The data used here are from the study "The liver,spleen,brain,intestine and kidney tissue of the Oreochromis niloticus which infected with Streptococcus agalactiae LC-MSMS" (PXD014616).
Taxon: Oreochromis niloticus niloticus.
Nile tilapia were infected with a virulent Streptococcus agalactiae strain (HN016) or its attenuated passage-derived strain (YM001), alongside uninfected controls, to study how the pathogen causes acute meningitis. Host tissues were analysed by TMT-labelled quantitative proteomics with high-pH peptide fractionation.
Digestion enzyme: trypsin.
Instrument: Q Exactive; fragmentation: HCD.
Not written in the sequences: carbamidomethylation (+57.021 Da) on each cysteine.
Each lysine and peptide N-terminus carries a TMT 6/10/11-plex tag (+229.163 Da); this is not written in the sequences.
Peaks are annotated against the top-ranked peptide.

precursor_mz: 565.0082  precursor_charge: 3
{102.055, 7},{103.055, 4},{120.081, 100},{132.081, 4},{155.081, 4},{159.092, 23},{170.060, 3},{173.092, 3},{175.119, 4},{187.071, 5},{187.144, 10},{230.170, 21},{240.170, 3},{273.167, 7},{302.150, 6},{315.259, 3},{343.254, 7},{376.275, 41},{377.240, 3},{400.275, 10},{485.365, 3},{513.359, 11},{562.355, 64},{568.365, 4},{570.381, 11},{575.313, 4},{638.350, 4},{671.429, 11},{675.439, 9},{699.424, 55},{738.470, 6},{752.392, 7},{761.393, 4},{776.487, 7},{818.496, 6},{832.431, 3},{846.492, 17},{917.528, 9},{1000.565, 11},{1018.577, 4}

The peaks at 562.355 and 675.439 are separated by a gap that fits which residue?
The match is leucine or isoleucine (L/I): gap 113.084, residue mass 113.084.

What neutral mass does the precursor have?
Neutral mass: 1692.003 Da; formula: (m/z − 1.00728) × 3.

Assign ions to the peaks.
imm(F) (120.081); y2 (562.355); b5 (699.424); y1 (376.275); imm(W) (159.092); cleaved tag (230.170); b6 (846.492); b8-H2O (1000.565); b4 (570.381); b3 (513.359); a5 (671.429); b2 (400.275); y3 (675.439); b7 (917.528); imm(E) (102.055); b1 (343.254); y2-NH3(2+) (273.167); y4 (776.487); a6 (818.496); GE internal (187.071); b8 (1018.577); AT-H2O internal (155.081); a3 (485.365); AT internal (173.092); a1 (315.259)

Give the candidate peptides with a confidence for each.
{"LGLGEFATLWK": 0.99}

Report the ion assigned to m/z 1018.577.
What appears at m/z 1018.577 is b8, namely the first 8 residues (LGLGEFAT), charge 1+.

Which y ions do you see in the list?
y1, y2, y3 and y4.